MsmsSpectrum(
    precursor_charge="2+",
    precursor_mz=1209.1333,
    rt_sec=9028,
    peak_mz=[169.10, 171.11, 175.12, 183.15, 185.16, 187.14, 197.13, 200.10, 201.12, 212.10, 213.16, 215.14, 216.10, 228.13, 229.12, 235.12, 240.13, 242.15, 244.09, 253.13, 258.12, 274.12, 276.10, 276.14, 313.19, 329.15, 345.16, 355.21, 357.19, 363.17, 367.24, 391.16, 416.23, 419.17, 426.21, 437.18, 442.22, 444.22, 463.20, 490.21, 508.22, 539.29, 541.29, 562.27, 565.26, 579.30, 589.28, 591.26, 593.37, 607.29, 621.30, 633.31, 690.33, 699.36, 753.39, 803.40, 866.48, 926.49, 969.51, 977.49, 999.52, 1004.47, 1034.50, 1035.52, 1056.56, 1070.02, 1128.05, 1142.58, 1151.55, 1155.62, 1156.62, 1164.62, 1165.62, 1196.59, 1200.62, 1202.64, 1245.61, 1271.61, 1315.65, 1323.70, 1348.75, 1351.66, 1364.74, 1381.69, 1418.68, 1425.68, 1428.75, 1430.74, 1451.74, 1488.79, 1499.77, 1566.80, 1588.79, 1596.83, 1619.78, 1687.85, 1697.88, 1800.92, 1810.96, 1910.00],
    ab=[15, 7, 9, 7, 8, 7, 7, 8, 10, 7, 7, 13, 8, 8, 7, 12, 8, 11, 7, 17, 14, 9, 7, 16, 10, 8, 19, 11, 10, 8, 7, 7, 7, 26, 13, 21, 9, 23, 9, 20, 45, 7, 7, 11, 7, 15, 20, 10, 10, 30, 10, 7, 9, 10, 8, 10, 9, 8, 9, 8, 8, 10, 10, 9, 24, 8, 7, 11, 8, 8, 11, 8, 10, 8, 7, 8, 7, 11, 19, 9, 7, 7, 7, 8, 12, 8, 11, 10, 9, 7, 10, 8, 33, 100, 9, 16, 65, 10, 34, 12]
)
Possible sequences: {"YSWAVITPALC(cam)VGC(cam)FVFSLVK": "fairly high, 90%"}
Chemical formula: C115H173N25O28S2; Calculated mass: 2416.2323 Da; Mass error: +8.2 ppm; Share of listed intensity explained: 43%; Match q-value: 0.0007; Protein match: Sodium- and chloride-dependent taurine transporter (Slc6a6, O35316); Position in protein: 506-526; Protein's organism: Mus musculus; Precursor neutral mass: 2416.252 Da; Order not shown by the fragments: Y1-W3, C14-V16, F17-K21
Ions assigned: y14 1596.83 | y15 1697.88 | b4 508.22 | y16 1810.96 | b5 607.29 | b3-H2O 419.17 | y9 1056.56 | int(SWAV) 444.22 | b3 437.18 | b4-H2O 490.21 | b5-H2O 589.28 | y11 1315.65 | int(SWA) 345.16 | a5 579.30 | y10 M+1 1156.62 | y12 1428.75 | b7-H2O 803.40 | int(WAV) 357.19 | y13 1499.77 | y5 593.37 | y10 1155.62 | y8 999.52 | prec-NH3 2+ 1200.62

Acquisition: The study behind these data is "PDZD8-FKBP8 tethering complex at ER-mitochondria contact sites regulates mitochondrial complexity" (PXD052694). The biological source of the sample is Mus musculus. Proximity labeling with TurboID knocked into the endogenous Pdzd8 locus of mouse Neuro2a cells was used to identify proteins near PDZD8 at ER-mitochondria contact sites. Cells were labeled with biotin and biotinylated peptides were enriched and identified by LC-MS/MS. Sample conditions: strain: Neuro2a; material: cells; genotype: Pdzd8-V5-TurboID knock-in; treatment: biotin; dose: 50 µM; time: 30 min; medium: DMEM complete; extract: streptavidin-enriched biotinylated peptides. Proteolysis: trypsin. Instrument: Q Exactive.